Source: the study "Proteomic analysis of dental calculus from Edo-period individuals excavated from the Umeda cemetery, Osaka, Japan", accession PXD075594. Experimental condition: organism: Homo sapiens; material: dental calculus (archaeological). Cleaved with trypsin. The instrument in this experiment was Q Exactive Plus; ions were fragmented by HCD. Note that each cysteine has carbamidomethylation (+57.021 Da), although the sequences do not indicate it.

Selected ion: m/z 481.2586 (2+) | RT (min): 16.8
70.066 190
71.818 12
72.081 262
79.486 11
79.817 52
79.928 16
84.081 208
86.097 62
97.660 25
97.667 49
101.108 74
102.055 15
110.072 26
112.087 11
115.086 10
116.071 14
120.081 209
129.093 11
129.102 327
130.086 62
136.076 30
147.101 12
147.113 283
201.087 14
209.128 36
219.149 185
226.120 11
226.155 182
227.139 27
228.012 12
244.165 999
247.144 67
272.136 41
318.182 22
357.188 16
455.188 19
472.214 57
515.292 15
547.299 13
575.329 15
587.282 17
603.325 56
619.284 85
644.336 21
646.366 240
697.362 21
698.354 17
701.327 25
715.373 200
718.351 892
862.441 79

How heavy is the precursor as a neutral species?
Taking the proton mass 1.00728 off the m/z and then multiplying by 2 gives 960.503 Da.

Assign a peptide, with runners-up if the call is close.
1. VFAERDPK 99%

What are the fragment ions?
Imm-P 70.066, Imm-V 72.081, Imm-K-NH3 84.081, Imm-K 101.108, Imm-E 102.055, Imm-R-NH3 112.087, Imm-F 120.081, y1-H2O 129.102, y1-NH3 130.086, y1 147.113, AE internal 201.087, a2 219.149, y2-H2O 226.155, y2-NH3 227.139, y2 244.165, b2 247.144, RD internal 272.136, b3 318.182, AER internal 357.188, AERD internal 472.214, y4 515.292, a5 575.329, b5 603.325, y5 644.336, y6-H2O 697.362, b6-NH3 701.327, y6 715.373, b6 718.351, y7 862.441

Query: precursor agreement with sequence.
Since the calculated m/z is 481.2587, the error works out to -0.2 ppm.